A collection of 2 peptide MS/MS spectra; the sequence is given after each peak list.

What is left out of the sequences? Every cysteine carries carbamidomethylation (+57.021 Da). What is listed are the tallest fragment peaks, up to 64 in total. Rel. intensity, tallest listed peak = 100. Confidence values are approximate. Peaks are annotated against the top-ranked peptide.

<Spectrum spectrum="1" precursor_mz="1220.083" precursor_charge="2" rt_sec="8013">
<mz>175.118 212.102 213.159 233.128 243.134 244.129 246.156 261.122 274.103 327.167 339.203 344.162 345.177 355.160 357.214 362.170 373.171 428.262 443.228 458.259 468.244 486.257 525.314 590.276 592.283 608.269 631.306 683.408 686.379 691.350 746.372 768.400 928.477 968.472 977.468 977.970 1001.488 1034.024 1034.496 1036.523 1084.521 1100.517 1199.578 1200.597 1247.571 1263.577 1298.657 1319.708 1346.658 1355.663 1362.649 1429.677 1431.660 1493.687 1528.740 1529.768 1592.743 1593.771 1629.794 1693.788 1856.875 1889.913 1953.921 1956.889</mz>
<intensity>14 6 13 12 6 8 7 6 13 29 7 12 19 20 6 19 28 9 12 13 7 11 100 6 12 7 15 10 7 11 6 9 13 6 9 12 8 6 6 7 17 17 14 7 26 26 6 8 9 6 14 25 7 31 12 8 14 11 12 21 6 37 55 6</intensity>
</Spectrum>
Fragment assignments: 175.118 = y1, 428.262 = y4, 525.314 = y5, 768.400 = y7, 1100.517 = y10, 1263.577 = y11, 1362.649 = y12, 1493.687 = y13, 1592.743 = y14, 1693.788 = y15, 1856.875 = y16, 1953.921 = y17, 977.468 = y17^2, 274.103 = b3, 373.171 = b4, 486.257 = b5, 746.372 = b7, 1036.523 = y10-64, 1199.578 = y11-64, 1298.657 = y12-64, 1889.913 = y17-64, 355.160 = b4-18, 468.244 = b5-18, 928.477 = b9-18, 345.177 = a4, 458.259 = a5, 213.159 = int. VL, 233.128 = int. PY-28, 244.129 = int. SGV, 261.122 = int. PY, 344.162 = int. PYT-18, 357.214 = int. SGVL, 362.170 = int. PYT, 592.283 = int. PYTVM, 691.350 = int. PYTVMV, 977.970 = y17^2+i
Possible identities:
#1 ESGVLPYTVMVYGQM[+15.9949]NEPPGVR - good, 90%
#2 ESGVLPYTVM[+15.9949]VYGQMNEPPGVR - speculative, 10%
Same sequence; the site is what is uncertain.
Molecular formula: C107H167N27O34S2
Matched intensity: 68%

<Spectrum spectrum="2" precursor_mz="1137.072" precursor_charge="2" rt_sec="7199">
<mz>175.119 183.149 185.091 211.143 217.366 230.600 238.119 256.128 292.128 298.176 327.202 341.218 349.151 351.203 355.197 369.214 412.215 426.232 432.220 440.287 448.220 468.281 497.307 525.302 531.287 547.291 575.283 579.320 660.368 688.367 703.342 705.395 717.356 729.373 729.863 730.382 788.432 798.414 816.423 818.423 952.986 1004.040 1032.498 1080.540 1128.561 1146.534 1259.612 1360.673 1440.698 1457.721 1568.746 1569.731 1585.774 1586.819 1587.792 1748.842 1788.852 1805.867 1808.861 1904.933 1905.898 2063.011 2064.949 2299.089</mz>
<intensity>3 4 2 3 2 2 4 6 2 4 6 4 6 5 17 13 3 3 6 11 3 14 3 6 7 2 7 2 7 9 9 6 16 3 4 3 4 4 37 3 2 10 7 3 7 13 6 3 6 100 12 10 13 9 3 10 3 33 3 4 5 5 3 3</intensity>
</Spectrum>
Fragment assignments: 175.119 = y1, 432.220 = y3, 531.287 = y4, 717.356 = y6, 1032.498 = y9, 1146.534 = y10, 1259.612 = y11, 1360.673 = y12, 729.373 = y13^2, 1585.774 = y14, 1748.842 = y15, 1805.867 = y16, 1904.933 = y17, 952.986 = y17^2, 2063.011 = y19, 1080.540 = y20^2, 211.143 = b2, 298.176 = b3, 369.214 = b4, 468.281 = b5, 525.302 = b6, 688.367 = b7, 816.423 = b8, 1457.721 = b14, 1568.746 = y14-17, 1788.852 = y16-17, 351.203 = b4-18, 798.414 = b8-18, 1440.698 = b14-17, 183.149 = a2, 341.218 = a4, 440.287 = a5, 497.307 = a6, 660.368 = a7, 788.432 = a8, 1128.561 = parent-17^2, 185.091 = int. PS, 238.119 = int. PSA-18, 256.128 = int. PSA, 292.128 = int. YQ, 349.151 = int. GYQ, 355.197 = int. PSAV, 426.232 = int. PTLN, 448.220 = int. VGYQ, 575.283 = int. PSAVGY
Possible identities:
#1 LPSAVGYQPTLNTDVGEVQER - firm, 99%
Molecular formula: C98H157N27O35
Matched intensity: 83%

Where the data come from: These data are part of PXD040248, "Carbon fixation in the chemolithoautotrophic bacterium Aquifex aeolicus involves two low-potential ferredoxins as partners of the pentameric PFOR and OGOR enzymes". The sample was obtained from Aquifex aeolicus. Cells lysed, total soluble and membrane proteins solubilised in 5% SDS, trypsin digested on S-Trap micro columns; nano-LC C18 (EASY-spray) on Q Exactive Plus, top-10 data-dependent acquisition, Proteome Discoverer/Sequest search. Sample conditions: strain: VF5; material: cells; medium: SME mineral medium with thiosulfate under H2/CO2; time: late exponential phase; extract: total protein extract (5% SDS), S-Trap digestion. Protein digestion was performed with trypsin. The experiment used HCD for fragmentation.